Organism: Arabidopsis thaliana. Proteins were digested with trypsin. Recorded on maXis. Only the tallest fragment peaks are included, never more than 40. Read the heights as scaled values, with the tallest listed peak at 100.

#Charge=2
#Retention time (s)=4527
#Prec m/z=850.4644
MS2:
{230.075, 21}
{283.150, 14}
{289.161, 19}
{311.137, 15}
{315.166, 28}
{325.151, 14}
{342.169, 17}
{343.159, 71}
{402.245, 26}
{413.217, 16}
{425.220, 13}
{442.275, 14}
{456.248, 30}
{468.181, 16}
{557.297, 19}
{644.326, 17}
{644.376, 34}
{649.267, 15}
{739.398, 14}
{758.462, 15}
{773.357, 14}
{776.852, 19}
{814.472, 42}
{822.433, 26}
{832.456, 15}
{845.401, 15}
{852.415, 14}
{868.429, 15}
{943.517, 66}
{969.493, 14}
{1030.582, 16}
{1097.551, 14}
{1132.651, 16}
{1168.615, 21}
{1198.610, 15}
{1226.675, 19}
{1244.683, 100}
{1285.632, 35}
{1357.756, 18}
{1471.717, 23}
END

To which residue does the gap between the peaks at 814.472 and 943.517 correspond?
The residue matching the gap of 129.045 is glutamate (E), residue mass 129.043.

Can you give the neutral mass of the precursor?
1698.914 Da, the result of (m/z minus 1.00728) times 2.

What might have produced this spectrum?
DNLLSTLEGIEILNR
Probability: 99%

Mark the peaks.
m/z 1244.683: y11
m/z 343.159: b3
m/z 943.517: y8
m/z 814.472: y7
m/z 644.376: y5
m/z 456.248: b4
m/z 315.166: a3
m/z 402.245: y3
m/z 230.075: b2
m/z 289.161: y2
m/z 1226.675: y11-H2O
m/z 1357.756: y12
m/z 644.326: b6
m/z 868.429: b8-H2O
m/z 325.151: b3-H2O
m/z 739.398: b7-H2O

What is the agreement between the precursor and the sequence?
The calculated m/z equals 850.4649; accordingly, the error equals -0.6 ppm.